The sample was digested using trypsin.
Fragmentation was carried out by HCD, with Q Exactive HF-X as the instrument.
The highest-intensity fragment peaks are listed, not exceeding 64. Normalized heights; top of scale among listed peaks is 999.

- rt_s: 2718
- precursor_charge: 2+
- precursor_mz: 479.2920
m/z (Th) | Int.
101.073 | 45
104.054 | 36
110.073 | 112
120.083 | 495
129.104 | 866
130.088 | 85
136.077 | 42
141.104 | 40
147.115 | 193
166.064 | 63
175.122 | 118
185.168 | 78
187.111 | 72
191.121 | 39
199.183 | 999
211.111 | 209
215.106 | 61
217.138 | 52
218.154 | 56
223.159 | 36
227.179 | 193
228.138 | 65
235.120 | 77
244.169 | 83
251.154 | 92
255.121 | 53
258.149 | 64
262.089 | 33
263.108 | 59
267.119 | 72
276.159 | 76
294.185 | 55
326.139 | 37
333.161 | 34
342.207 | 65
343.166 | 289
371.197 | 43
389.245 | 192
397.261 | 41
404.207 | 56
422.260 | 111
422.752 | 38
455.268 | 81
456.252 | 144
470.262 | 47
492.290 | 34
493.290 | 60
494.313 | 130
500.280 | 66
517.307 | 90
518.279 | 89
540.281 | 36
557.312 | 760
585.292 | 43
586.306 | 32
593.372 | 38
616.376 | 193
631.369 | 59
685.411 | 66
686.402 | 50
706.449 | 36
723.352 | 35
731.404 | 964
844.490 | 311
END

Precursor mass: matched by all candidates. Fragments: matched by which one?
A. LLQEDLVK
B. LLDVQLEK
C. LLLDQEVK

Candidate B, LLDVQLEK.

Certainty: very high, 99%
What each peak is: 147.12 y1, 276.16 y2, 389.25 y3, 517.31 y4, 616.38 y5, 731.40 y6, 844.49 y7, 422.75 y7++, 227.18 b2, 342.21 b3, 129.10 y1-H2O, 130.09 y1-NH3, 258.15 y2-H2O, 500.28 y4-NH3, 199.18 a2, 343.17 int(DVQ), 371.20 int(QLE), 456.25 int(LDVQ), 101.07 Imm-Q